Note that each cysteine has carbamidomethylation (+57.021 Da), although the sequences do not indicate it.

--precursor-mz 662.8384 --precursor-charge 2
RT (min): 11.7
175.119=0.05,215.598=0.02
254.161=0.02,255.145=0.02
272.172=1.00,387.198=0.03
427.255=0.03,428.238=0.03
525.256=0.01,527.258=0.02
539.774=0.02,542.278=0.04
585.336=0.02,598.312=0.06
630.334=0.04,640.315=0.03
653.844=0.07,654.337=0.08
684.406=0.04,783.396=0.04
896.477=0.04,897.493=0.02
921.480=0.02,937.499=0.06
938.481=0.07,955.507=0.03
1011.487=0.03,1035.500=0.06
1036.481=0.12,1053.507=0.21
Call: GGRRDPIADDPR, probability 90%
Mods: none
Formula: C53H89N21O19
Intensity explained: 75%
Cleavages seen: 5 of 11
From protein: FHA domain-containing protein (FRAAL6520, Q0RBP1)
Position in protein: 361-372
Taxon: Frankia alni
Peak labels: 175.119 y1 | 254.161 y2-H2O | 255.145 y2-NH3 | 272.172 y2 | 387.198 y3 | 427.255 b4 | 428.238 internal RRD | 525.256 b5-NH3 | 527.258 b10++ | 542.278 b5 | 783.396 y7 | 938.481 b9 | 1035.500 b10-H2O | 1036.481 b10-NH3 | 1053.507 b10

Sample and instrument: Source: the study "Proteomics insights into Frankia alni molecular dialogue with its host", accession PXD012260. This one is from Frankia alni ACN14a. Conditions of this sample: strain: ACN14a. The sample was digested using trypsin. The data come from Q Exactive.